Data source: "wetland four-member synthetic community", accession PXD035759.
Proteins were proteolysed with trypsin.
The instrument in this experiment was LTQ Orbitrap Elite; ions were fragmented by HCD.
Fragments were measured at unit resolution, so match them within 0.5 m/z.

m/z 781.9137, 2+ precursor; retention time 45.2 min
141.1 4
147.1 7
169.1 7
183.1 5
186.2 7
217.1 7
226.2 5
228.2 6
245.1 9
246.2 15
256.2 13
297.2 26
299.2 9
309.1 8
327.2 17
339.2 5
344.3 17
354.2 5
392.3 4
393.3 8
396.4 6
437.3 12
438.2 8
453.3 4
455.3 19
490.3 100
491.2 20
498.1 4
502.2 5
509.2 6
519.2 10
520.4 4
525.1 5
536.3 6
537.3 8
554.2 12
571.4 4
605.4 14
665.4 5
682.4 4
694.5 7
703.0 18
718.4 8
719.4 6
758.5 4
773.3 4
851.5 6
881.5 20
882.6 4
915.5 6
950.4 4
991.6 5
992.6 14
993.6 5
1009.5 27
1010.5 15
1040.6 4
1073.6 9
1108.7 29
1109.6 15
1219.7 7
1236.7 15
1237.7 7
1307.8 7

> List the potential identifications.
{"TGPAQVQYLDPFVK": 0.99}

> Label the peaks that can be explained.
147.1 y1
246.2 y2
393.3 y3
490.3 y4
605.4 y5
718.4 y6
881.5 y7
1009.5 y8
1108.7 y9
1236.7 y10
1307.8 y11
703.0 y12^2+
256.2 b3
327.2 b4
455.3 b5
554.2 b6
682.4 b7
1073.6 b10
991.6 y8-H2O
992.6 y8-NH3
1219.7 y10-NH3
141.1 b2-H2O
309.1 b4-H2O
437.3 b5-H2O
536.3 b6-H2O
537.3 b6-NH3
665.4 b7-NH3
299.2 a4
491.2 y4 isotope
882.6 y7 isotope
993.6 y8-NH3 isotope
1010.5 y8 isotope
1109.6 y9 isotope
1237.7 y10 isotope

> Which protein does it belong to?
cellulase (Ccel_1235, B8I0L6, Ruminiclostridium cellulolyticum), residues 305 to 318.

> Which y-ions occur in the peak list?
y1, y2, y3, y4, y5, y6, y7, y8, y9, y10, y11 and y12.